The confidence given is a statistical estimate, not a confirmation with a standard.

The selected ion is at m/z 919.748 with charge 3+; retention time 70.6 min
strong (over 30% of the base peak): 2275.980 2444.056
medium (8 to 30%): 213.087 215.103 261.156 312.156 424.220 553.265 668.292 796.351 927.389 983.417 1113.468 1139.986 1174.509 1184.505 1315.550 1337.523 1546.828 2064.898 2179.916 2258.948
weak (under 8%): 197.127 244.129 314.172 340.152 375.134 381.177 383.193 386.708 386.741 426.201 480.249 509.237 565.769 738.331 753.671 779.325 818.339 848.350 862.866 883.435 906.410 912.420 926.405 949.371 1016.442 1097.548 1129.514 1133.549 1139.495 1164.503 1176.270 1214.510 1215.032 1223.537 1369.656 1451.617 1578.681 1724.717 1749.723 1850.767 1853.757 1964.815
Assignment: no reliable match
Precursor neutral mass: 2756.222 Da

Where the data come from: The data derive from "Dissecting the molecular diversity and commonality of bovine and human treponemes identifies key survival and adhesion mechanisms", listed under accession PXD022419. Sample details: organism: Treponema phagedenis; material: cell pellet. The peptides result from digestion with trypsin. The peptides were measured on Q Exactive.